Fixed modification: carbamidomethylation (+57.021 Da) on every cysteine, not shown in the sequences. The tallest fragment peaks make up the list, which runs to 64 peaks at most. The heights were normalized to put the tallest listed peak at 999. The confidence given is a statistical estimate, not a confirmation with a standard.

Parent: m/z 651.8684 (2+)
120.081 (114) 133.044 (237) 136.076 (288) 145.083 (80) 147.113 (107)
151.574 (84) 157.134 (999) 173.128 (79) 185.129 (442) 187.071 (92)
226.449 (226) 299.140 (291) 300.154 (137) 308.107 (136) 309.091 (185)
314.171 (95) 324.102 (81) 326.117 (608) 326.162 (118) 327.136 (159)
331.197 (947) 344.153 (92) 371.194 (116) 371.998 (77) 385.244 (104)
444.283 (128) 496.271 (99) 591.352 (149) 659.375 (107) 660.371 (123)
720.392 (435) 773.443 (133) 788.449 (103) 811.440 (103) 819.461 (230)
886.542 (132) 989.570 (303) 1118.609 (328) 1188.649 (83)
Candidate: ALEGLVEFLPSK (0.99)
Modified residues: none
Chemical formula: C61H99N13O18
Calculated mass: 1301.7231 Da
Intensity explained: 55%
Order not fixed by the main ion series: A1-L2, P10-S11
Assigned peaks: 120.08 = immonium F; 147.11 = y1; 157.13 = a2; 185.13 = b2; 187.07 = internal EG; 300.15 = internal LEG; 314.17 = b3; 331.20 = y3; 371.19 = b4; 444.28 = y4; 591.35 = y5; 720.39 = y6; 819.46 = y7; 989.57 = y9; 1118.61 = y10

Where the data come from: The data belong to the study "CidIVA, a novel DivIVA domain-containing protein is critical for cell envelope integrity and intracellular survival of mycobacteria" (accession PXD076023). Conditions of this sample: organism: Mycobacterium smegmatis; material: cell lysate immunoprecipitate; treatment: anti-FLAG pull-down; time: 12 h growth. Peptides were generated by digestion with trypsin. The instrument was orbitrap, and the fragmentation method was HCD.